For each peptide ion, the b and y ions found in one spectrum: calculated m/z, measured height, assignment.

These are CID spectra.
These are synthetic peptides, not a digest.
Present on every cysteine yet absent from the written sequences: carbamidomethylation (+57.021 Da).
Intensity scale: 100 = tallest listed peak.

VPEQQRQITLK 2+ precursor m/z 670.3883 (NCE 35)
197.128=1 = b(2)
260.197=12 = y(2)
326.171=4 = b(3)
361.245=22 = y(3)
369.698=2 = b(6)++
433.728=5 = b(7)++
454.230=4 = b(4)
474.329=7 = y(4)
490.270=8 = b(8)++
507.806=22 = y(8)++
540.793=18 = b(9)++
572.328=16 = y(9)++
582.288=4 = b(5)
597.336=19 = b(10)++
602.387=7 = y(5)
620.854=100 = y(10)++
738.389=9 = b(6)
758.488=9 = y(6)
866.448=9 = b(7)
886.547=9 = y(7)
979.532=43 = b(8)
1014.605=9 = y(8)
1080.580=31 = b(9)
1143.648=9 = y(9)
1193.664=36 = b(10)
1240.701=1 = y(10)

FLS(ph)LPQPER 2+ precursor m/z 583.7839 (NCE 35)
175.119=2 = y(1)
261.160=12 = b(2)
313.666=5 = y(5)++
401.214=37 = y(3)
428.158=7 = b(3)
453.708=2 = y(7)++
510.250=2 = y(8)++
529.273=4 = y(4)
541.242=5 = b(4)
626.326=100 = y(5)
739.410=7 = y(6)
766.354=10 = b(6)
906.408=24 = y(7)
992.449=1 = b(8)
1019.492=1 = y(8)

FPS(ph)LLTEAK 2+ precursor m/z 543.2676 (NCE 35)
218.150=63 = y(2)
245.128=74 = b(2)
281.166=2 = y(5)++
337.708=5 = y(6)++
347.193=12 = y(3)
412.127=23 = b(3)
421.207=42 = y(7)++
448.240=77 = y(4)
525.211=100 = b(4)
561.324=33 = y(5)
638.295=16 = b(5)
674.408=26 = y(6)
841.407=58 = y(7)
868.385=23 = b(7)
938.459=14 = y(8)
939.422=12 = b(8)

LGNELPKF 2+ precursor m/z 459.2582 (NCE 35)
166.086=11 = y(1)
171.113=8 = b(2)
285.156=9 = b(3)
294.181=12 = y(2)
374.205=21 = y(6)++
376.719=7 = b(7)++
391.234=100 = y(3)
402.716=2 = y(7)++
414.198=25 = b(4)
504.318=37 = y(4)
527.282=47 = b(5)
624.335=8 = b(6)
633.361=17 = y(5)
747.404=31 = y(6)
752.430=22 = b(7)
804.425=26 = y(7)

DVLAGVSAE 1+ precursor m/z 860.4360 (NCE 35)
306.130=2 = y(3)
328.187=2 = b(3)
399.224=3 = b(4)
405.198=3 = y(4)
456.245=15 = b(5)
462.219=10 = y(5)
533.257=25 = y(6)
555.314=100 = b(6)
642.346=46 = b(7)
646.341=25 = y(7)
713.383=90 = b(8)
745.409=4 = y(8)

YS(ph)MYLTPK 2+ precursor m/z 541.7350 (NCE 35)
244.166=49 = y(2)
331.069=22 = b(2)
345.213=100 = y(3)
376.704=6 = y(6)++
458.297=28 = y(4)
460.203=3 = y(7)++
462.109=9 = b(3)
621.361=41 = y(5)
625.173=17 = b(4)
738.257=10 = b(5)
752.401=55 = y(6)
839.305=10 = b(6)
919.399=14 = y(7)
936.357=2 = b(7)

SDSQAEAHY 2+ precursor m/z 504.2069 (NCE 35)
182.081=22 = y(1)
203.066=36 = b(2)
260.114=1 = y(4)++
290.098=12 = b(3)
319.140=21 = y(2)
359.661=5 = y(6)++
390.177=47 = y(3)
403.177=74 = y(7)++
413.670=35 = b(8)++
418.157=22 = b(4)
460.691=14 = y(8)++
489.194=37 = b(5)
519.220=60 = y(4)
590.257=100 = y(5)
618.237=22 = b(6)
689.274=11 = b(7)
718.315=19 = y(6)
805.348=64 = y(7)
826.333=19 = b(8)

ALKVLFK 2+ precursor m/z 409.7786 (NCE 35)
147.113=14 = y(1)
185.128=16 = b(2)
294.181=20 = y(2)
313.223=4 = b(3)
317.718=43 = y(5)++
374.260=35 = y(6)++
506.334=57 = y(4)
525.376=14 = b(5)
634.429=100 = y(5)
672.444=24 = b(6)
747.513=4 = y(6)

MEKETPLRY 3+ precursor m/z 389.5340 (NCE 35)
182.081=17 = y(1)
259.618=2 = b(4)++
261.090=8 = b(2)
274.663=100 = y(4)++
310.141=52 = b(5)++
325.187=8 = y(5)++
338.182=5 = y(2)
358.668=19 = b(6)++
415.210=2 = b(7)++
451.266=16 = y(3)
453.756=21 = y(7)++
493.260=18 = b(8)++
518.228=78 = b(4)
548.319=58 = y(4)
619.276=20 = b(5)
649.367=2 = y(5)

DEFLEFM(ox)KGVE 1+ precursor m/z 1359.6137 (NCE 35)
392.145=2 = b(3)
432.245=8 = y(4)
505.229=3 = b(4)
579.281=16 = y(5)
634.272=9 = b(5)
726.349=13 = y(6)
781.340=20 = b(6)
855.392=7 = y(7)
928.376=17 = b(7)
968.476=11 = y(8)
1056.471=7 = b(8)
1113.492=23 = b(9)
1115.544=15 = y(9)
1212.561=100 = b(10)
1244.587=21 = y(10)